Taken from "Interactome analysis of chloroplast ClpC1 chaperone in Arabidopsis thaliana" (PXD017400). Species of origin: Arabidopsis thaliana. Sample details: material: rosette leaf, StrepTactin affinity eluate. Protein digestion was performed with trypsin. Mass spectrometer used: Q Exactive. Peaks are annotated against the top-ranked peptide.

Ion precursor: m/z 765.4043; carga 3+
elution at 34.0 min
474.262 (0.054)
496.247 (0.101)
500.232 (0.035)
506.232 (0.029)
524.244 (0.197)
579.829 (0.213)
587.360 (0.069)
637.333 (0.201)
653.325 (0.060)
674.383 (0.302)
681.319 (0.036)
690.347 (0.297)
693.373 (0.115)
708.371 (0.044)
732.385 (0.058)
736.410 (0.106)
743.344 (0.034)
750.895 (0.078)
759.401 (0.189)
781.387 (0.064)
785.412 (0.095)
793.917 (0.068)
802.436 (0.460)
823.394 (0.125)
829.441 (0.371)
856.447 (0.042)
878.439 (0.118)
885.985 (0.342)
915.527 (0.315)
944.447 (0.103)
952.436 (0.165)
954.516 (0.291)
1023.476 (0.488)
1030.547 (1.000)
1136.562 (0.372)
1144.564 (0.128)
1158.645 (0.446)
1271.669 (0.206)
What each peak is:
y(4)+: 474.26
y(5)+: 587.36
y(6)+: 674.38
y(7)+: 802.44
y(8)+: 915.53
y(9)+: 1030.55
y(10)+: 1158.65
y(10)++: 579.83
y(13)++: 736.41
y(14)++: 793.92
y(15)++: 829.44
y(16)++: 885.99
y(17)++: 954.52
b(5)+: 524.24
b(6)+: 637.33
b(7)+: 708.37
b(8)+: 823.39
b(9)+: 952.44
b(10)+: 1023.48
b(11)+: 1136.56
b(13)++: 690.35
y(7)-NH3+: 785.41
b(5)-H2O+: 506.23
precursor-H2O+++: 759.40
Matches: {"TDGLHIADEAIKDIQSLVAER": 0.99}
Theoretical neutral mass: 2293.1914 Da | Cleavages seen: 14 of 20 | Residues whose order the peaks leave open: T1-L4, V18-R21